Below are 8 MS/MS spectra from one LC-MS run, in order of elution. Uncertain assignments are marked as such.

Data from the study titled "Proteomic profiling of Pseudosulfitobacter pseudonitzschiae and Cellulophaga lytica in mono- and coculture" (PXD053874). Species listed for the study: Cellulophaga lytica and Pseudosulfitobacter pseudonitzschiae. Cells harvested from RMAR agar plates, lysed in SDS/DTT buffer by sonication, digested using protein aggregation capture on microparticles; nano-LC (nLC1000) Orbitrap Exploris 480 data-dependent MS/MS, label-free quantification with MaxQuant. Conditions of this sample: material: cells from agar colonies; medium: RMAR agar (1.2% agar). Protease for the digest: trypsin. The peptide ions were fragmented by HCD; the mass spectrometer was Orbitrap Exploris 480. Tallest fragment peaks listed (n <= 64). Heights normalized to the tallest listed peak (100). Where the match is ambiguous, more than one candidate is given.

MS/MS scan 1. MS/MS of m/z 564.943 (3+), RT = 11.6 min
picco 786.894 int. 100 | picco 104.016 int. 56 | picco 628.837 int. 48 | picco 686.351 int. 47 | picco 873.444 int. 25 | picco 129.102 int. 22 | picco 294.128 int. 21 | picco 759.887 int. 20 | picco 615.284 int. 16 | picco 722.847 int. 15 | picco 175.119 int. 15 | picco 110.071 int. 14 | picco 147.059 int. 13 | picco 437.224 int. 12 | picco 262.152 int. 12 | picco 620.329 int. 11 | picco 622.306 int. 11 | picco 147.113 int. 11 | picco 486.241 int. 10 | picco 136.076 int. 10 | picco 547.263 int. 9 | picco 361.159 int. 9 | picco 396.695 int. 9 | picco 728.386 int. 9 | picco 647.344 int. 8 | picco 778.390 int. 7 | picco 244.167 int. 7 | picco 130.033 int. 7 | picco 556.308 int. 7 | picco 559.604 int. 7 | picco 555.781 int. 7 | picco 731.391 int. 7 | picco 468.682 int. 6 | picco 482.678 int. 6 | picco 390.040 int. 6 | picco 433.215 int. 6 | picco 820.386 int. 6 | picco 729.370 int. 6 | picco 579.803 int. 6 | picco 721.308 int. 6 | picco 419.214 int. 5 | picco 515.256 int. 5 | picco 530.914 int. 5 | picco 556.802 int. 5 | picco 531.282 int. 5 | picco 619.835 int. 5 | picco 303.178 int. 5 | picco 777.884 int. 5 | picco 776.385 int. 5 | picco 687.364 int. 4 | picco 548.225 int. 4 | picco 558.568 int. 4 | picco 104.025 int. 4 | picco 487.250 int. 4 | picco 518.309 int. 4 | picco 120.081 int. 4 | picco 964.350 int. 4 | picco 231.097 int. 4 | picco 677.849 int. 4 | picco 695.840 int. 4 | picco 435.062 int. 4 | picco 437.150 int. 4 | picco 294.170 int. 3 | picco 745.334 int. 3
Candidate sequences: {"C[+71.0371]FDQRVPEETNRK": 0.90}
Fragment annotation: 120.081 imm F, 129.102 y1-H2O, 147.059 a1, 147.113 y1, 294.128 a2, 361.159 b5²⁺, 437.150 b3, 437.224 y7²⁺, 518.309 y4, 547.263 internal FDQR, 619.835 y10-H2O²⁺, 620.329 y10-NH3²⁺, 628.837 y10²⁺, 647.344 y5, 677.849 y11-NH3²⁺, 686.351 y11²⁺, 721.308 b5, 759.887 y12²⁺, 776.385 y6, 820.386 b6, 873.444 y7

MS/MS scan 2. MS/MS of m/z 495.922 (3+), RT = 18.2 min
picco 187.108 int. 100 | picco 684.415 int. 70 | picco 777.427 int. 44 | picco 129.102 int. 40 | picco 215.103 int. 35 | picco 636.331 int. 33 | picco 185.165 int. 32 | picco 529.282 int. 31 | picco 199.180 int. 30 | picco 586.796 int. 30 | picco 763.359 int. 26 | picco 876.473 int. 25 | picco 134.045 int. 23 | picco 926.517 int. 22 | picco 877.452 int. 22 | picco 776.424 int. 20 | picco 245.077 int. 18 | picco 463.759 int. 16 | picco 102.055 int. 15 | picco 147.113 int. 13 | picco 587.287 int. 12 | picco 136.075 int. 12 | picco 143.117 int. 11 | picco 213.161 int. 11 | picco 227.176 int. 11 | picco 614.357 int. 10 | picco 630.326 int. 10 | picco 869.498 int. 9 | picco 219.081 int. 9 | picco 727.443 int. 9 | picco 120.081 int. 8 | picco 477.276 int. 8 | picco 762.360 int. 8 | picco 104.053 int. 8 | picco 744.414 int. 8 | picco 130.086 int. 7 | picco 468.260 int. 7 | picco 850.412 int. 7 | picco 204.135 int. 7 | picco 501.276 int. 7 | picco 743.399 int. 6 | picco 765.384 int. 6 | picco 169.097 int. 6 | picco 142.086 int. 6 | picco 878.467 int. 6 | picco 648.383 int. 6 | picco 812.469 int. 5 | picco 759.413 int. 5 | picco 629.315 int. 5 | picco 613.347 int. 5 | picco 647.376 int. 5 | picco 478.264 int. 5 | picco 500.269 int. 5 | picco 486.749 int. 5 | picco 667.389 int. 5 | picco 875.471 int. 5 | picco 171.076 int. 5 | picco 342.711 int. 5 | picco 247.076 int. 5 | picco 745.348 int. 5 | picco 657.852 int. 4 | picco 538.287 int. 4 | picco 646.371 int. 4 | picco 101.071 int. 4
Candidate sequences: {"DVVDMGGQPNRIGK": 0.99}
Cleavages seen: 9 of 13
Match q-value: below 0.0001
Fragment annotation: 101.071 imm Q, 104.053 imm M, 129.102 y1-H2O, 130.086 y1-NH3, 147.113 y1, 187.108 a2, 204.135 y2, 215.103 b2, 219.081 internal DM-CO, 247.076 internal DM, 342.711 y6²⁺, 463.759 y9²⁺, 529.282 y10²⁺, 586.796 y11²⁺, 636.331 y12²⁺, 667.389 y6-NH3, 684.415 y6, 812.469 y7, 869.498 y8, 926.517 y9

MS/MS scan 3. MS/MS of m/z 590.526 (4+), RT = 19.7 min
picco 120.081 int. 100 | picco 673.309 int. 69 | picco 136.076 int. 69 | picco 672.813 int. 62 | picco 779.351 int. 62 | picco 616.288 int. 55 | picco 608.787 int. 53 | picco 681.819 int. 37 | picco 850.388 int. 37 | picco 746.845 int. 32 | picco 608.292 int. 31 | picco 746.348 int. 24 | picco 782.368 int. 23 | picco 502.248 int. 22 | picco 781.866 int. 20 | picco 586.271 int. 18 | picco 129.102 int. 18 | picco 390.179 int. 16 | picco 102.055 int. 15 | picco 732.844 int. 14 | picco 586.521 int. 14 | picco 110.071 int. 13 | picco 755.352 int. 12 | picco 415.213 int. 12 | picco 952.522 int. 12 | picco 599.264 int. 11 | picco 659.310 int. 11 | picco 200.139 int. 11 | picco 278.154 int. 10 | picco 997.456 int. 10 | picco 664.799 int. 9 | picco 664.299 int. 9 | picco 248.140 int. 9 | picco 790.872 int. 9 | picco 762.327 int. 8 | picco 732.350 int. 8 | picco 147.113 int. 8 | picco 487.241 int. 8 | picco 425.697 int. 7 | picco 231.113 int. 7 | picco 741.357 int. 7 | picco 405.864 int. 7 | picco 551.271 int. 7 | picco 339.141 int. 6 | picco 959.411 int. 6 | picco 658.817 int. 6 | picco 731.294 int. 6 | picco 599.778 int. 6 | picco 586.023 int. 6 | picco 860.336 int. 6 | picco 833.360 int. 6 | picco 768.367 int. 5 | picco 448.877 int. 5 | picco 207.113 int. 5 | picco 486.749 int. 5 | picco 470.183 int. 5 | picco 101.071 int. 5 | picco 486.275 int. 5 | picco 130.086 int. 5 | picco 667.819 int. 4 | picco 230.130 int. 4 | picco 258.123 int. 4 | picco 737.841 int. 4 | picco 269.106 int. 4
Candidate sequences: {"QFKVSREDQDEFAYNSHMK": 0.90}
Cleavages seen: 8 of 18
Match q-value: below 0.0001
Fragment annotation: 101.071 a1, 102.055 imm E, 110.071 imm H, 120.081 imm F, 129.102 y1-H2O, 130.086 y1-NH3, 136.076 imm Y, 147.113 y1, 248.140 a2, 258.123 b2-H2O, 269.106 internal HM, 278.154 y2, 339.141 internal NSH, 390.179 y6²⁺, 415.213 y3, 425.697 y7²⁺, 470.183 internal NSHM, 486.275 b4-NH3, 486.749 b8-H2O²⁺, 487.241 b8-NH3²⁺, 502.248 y4, 551.271 b9-NH3²⁺, 586.023 precursor-H2O⁴⁺, 586.271 precursor-NH3⁴⁺, 586.521 precursor-NH3⁴⁺+i, 599.264 y5-NH3, 608.292 b10-H2O²⁺, 608.787 b10-NH3²⁺, 616.288 y5, 672.813 b11-H2O²⁺, 673.309 b11-NH3²⁺, 681.819 b11²⁺, 746.348 b12-H2O²⁺, 746.845 b12-NH3²⁺, 755.352 b12²⁺, 762.327 y6-NH3, 779.351 y6, 781.866 b13-H2O²⁺, 782.368 b13-H2O²⁺+i, 790.872 b13²⁺, 833.360 y7-NH3, 850.388 y7, 997.456 y8

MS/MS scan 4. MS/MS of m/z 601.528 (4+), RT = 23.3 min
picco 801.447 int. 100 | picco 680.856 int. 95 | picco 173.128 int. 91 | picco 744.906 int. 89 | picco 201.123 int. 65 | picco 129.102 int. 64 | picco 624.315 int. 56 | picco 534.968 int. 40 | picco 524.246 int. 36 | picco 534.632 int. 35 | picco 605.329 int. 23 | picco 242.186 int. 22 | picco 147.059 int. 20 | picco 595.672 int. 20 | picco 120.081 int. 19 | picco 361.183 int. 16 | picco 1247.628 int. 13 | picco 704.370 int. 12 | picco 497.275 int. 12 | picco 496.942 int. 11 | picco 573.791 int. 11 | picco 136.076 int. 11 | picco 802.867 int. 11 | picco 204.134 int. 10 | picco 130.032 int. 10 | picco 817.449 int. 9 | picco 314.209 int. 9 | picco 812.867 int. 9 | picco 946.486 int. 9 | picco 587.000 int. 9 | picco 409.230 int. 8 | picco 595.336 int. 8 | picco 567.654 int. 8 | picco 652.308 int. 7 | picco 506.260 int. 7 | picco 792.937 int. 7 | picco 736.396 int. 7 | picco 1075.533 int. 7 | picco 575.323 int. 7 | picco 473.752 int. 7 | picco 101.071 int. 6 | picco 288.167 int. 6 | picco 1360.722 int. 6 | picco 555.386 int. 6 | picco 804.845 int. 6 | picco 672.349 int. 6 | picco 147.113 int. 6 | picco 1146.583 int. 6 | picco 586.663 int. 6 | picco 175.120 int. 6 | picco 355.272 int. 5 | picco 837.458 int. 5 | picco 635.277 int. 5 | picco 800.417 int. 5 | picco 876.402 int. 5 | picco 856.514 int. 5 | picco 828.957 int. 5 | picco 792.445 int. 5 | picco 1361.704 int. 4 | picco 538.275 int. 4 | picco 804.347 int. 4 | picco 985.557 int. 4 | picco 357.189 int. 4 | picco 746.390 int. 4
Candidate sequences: {"KVYDVC[+71.0371]PDYHQANFQYGER": 0.90}
Fragment annotation: 101.071 imm Q, 120.081 imm F, 136.076 imm Y, 175.120 y1, 361.183 y3, 506.260 b4, 524.246 y4, 605.329 b5, 635.277 y5-NH3, 652.308 y5, 802.867 b13²⁺, 804.347 y13-NH3²⁺, 804.845 y13-NH3²⁺+i, 812.867 y13²⁺, 876.402 b14²⁺
Probable second peptide in the scan: TVIKITAEELERSQGK, charge 3, m/z 601.34; its peaks: 147.113 y1, 201.123 b2, 204.134 y2, 314.209 b3, 555.386 b5, 704.370 y6, 856.514 b8, 985.557 b9, 1146.583 y10, 1247.628 y11

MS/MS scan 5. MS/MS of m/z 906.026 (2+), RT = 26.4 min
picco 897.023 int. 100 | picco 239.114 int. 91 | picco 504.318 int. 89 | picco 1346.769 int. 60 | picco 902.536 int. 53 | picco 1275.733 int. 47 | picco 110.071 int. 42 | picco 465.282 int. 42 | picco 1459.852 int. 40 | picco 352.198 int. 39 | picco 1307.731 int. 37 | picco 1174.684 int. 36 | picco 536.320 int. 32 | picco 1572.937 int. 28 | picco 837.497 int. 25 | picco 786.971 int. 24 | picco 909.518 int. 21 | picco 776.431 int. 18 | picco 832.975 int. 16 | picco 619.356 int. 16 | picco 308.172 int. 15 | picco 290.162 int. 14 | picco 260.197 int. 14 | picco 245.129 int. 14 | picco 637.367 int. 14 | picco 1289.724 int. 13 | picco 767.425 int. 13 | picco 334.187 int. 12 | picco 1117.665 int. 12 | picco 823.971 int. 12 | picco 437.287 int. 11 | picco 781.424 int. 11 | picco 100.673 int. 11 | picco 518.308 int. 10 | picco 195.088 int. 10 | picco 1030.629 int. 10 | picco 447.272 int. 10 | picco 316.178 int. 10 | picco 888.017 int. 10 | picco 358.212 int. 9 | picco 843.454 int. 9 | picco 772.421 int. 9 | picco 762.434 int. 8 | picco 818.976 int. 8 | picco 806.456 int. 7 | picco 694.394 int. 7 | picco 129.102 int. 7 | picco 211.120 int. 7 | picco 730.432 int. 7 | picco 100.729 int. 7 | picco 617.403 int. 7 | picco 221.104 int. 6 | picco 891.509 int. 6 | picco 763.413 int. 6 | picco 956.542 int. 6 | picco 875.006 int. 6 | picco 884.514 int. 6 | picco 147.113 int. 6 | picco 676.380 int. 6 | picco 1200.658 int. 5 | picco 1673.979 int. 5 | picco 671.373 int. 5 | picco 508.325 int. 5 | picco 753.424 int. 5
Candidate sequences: {"HTIIATGSKPSTLPFIK": 0.99}
Cleavages seen: 13 of 16
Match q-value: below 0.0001
Fragment annotation: 110.071 imm H, 129.102 y1-H2O, 147.113 y1, 211.120 a2, 221.104 b2-H2O, 239.114 b2, 245.129 internal PF, 260.197 y2, 334.187 b3-H2O, 352.198 b3, 358.212 internal LPF, 437.287 a4, 447.272 b4-H2O, 465.282 b4, 504.318 y4, 508.325 a5, 518.308 b5-H2O, 536.320 b5, 617.403 y5, 619.356 b6-H2O, 637.367 b6, 676.380 b7-H2O, 694.394 b7, 730.432 y14²⁺, 753.424 a8, 763.413 b8-H2O, 767.425 b15-H2O²⁺, 776.431 b15²⁺, 781.424 b8, 786.971 y15²⁺, 823.971 b16-H2O²⁺, 832.975 b16²⁺, 837.497 y16²⁺, 891.509 b9-H2O, 897.023 precursor-H2O²⁺, 902.536 y8, 909.518 b9, 1030.629 y9, 1117.665 y10, 1174.684 y11, 1275.733 y12, 1289.724 b13-H2O, 1307.731 b13, 1346.769 y13, 1459.852 y14, 1572.937 y15, 1673.979 y16

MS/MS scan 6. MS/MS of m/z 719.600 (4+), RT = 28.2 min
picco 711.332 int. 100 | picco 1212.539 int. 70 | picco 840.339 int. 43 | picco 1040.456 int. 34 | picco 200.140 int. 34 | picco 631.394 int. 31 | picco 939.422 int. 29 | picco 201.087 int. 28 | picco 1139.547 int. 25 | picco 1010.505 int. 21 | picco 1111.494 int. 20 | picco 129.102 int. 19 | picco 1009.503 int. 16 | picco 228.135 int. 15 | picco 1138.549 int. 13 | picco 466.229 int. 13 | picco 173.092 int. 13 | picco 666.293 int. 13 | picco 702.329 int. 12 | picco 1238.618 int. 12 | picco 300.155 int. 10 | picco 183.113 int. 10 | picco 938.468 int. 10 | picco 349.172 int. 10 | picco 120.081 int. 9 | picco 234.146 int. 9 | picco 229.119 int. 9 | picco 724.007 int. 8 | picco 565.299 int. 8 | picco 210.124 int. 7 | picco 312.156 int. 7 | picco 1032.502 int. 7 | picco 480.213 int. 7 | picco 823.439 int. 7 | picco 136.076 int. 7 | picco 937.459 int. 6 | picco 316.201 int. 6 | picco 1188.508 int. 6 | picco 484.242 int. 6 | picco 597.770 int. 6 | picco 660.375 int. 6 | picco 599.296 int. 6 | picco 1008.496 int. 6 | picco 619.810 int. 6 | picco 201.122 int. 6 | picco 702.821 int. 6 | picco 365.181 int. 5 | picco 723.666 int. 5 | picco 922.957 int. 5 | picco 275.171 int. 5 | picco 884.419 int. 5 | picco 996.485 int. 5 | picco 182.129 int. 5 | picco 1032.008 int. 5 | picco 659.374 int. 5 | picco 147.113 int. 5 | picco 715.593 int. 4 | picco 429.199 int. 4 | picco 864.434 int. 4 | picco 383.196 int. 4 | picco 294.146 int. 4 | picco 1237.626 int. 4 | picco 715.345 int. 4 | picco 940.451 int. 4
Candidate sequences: {"KFTTDGYAFSQEHTEKENMPVFIR": 0.60, "another sequence or form": 0.40}
Fragment annotation: 120.081 imm F, 136.076 imm Y, 316.201 y5²⁺, 631.394 y5, 715.345 precursor-NH3⁴⁺, 715.593 precursor-NH3⁴⁺+i, 884.419 b8, 922.957 y15²⁺, 996.485 y16²⁺, 1032.008 y17²⁺, 1032.502 y17²⁺+i, 1212.539 b21-NH3²⁺
Probable second peptide in the scan: AEVEADYAEALAGK, charge 2, m/z 718.85; its peaks: 147.113 y1, 201.087 b2, 275.171 y3, 300.155 b3, 429.199 b4, 659.374 y7

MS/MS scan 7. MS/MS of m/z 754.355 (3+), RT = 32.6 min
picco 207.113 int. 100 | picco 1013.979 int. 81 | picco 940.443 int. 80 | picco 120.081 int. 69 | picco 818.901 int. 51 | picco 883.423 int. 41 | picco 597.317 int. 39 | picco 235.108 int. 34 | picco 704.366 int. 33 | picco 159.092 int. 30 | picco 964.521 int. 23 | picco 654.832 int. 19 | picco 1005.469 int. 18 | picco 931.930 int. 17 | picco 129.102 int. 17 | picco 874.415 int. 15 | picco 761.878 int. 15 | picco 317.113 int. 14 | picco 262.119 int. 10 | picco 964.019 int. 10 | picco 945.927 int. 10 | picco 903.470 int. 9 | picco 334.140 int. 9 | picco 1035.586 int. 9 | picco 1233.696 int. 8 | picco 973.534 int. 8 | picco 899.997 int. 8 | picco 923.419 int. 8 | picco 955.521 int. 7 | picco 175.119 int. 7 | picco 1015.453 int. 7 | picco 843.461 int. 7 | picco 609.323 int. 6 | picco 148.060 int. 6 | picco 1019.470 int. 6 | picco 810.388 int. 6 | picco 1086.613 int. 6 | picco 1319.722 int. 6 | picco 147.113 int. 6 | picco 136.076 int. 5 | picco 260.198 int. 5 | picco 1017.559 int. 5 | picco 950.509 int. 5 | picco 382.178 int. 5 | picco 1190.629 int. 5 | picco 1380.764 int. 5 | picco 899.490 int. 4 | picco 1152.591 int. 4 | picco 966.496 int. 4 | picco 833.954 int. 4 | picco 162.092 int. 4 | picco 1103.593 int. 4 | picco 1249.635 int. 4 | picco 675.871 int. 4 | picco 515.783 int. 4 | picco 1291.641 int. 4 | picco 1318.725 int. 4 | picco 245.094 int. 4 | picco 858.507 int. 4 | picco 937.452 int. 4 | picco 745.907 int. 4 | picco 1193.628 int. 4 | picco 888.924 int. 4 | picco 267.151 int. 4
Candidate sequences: {"SFFNENDVDYEENTIIRR": 0.99}
Cleavages seen: 10 of 17
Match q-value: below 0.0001
Fragment annotation: 120.081 imm F, 136.076 imm Y, 175.119 y1, 207.113 a2, 235.108 b2, 262.119 internal FN, 382.178 b3, 515.783 y8²⁺, 597.317 y9²⁺, 654.832 y10²⁺, 704.366 y11²⁺, 761.878 y12²⁺, 810.388 y13-NH3²⁺, 818.901 y13²⁺, 874.415 y14-H2O²⁺, 883.423 y14²⁺, 931.930 y15-NH3²⁺, 940.443 y15²⁺, 1005.469 y16-NH3²⁺, 1013.979 y16²⁺, 1193.628 y9

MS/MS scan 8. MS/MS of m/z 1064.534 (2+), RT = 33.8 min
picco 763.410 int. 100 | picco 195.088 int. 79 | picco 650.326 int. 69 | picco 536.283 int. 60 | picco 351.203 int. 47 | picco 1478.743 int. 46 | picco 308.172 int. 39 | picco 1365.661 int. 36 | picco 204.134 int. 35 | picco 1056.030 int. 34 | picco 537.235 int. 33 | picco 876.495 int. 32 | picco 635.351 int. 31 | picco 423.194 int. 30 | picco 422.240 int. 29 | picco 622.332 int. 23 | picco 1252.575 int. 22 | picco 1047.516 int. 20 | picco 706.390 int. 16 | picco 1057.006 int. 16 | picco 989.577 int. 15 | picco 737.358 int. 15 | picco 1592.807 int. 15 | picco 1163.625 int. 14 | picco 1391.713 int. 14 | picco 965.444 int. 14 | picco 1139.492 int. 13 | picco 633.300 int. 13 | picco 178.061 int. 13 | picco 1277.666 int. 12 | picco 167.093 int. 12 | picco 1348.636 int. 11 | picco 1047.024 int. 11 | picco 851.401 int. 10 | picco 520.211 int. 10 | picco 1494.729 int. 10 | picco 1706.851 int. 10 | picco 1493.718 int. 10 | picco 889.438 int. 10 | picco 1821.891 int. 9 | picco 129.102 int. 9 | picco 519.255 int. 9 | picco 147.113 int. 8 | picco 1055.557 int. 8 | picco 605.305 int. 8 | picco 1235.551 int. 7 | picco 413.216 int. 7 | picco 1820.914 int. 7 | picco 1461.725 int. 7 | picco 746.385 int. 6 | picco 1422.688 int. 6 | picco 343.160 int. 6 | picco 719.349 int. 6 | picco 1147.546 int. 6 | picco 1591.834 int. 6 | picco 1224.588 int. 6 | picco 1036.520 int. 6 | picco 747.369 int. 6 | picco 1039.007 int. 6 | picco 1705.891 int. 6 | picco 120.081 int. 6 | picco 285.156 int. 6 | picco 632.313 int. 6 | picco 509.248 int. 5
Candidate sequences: {"GHLDNISNNC[+71.0371]LIGAVNAFGK": 0.90}
Fragment annotation: 120.081 imm F, 129.102 y1-H2O, 147.113 y1, 167.093 a2, 195.088 b2, 204.134 y2, 285.156 internal AVN, 308.172 b3, 343.160 internal LDN, 351.203 y3, 422.240 y4, 423.194 b4, 519.255 y5-NH3, 520.211 b5-NH3, 536.283 y5, 622.332 a6, 632.313 b6-H2O, 633.300 b6-NH3, 635.351 y6, 650.326 b6, 706.390 y7, 719.349 b7-H2O, 737.358 b7, 746.385 y8-NH3, 747.369 b14²⁺, 763.410 y8, 851.401 b8, 876.495 y9, 889.438 b17²⁺, 965.444 b9, 989.577 y10, 1056.030 precursor-NH3²⁺, 1139.492 b10, 1163.625 y11, 1224.588 a11, 1235.551 b11-NH3, 1252.575 b11, 1277.666 y12, 1348.636 b12-NH3, 1365.661 b12, 1391.713 y13, 1422.688 b13, 1461.725 y14-NH3, 1478.743 y14, 1493.718 b14, 1494.729 b14+i, 1591.834 y15